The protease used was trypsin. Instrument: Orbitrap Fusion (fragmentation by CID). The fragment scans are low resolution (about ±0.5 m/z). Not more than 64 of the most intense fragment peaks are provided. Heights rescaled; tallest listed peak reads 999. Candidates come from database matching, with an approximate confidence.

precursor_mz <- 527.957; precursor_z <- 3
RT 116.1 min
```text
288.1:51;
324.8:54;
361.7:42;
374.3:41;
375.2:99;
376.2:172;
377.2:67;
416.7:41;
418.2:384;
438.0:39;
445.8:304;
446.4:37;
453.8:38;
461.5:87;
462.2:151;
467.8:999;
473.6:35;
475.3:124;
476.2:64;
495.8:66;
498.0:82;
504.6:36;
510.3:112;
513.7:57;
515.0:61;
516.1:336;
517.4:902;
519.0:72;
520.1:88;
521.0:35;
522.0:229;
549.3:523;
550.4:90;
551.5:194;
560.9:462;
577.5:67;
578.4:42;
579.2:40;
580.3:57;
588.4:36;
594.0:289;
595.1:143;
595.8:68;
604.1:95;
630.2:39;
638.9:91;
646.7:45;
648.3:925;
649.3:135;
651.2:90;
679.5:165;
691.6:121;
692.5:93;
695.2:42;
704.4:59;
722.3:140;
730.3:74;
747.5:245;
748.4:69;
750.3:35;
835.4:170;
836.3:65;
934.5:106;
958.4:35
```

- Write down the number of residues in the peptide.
  A total of 12 residues.

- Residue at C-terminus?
  R, arginine.

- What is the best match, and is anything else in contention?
  (tmt)-GFC(cam)QLVVSSSLR, 0.99

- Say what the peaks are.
  288.1 = y2, 324.8 = y6++, 374.3 = y7++, 375.2 = y3, 418.2 = b5++, 462.2 = y4, 467.8 = b6++, 517.4 = b7++, 522.0 = parent-H2O+++, 549.3 = y5, 550.4 = y5 isotope, 560.9 = b8++, 638.9 = b10-H2O++, 648.3 = y6 or y11++, 722.3 = b4, 730.3 = y7-NH3, 747.5 = y7, 748.4 = y7 isotope, 835.4 = b5, 836.3 = b5 isotope, 934.5 = b6

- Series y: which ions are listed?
  y2, y3, y4, y5, y6 and y7.

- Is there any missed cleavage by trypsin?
  No missed cleavages.

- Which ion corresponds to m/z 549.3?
  mz=549.3; ion=y5; description=the last 5 residues (SSSLR), charge 1+

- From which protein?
  Solute carrier family 12 member 7 (SLC12A7, Q9Y666), residues 760 to 771.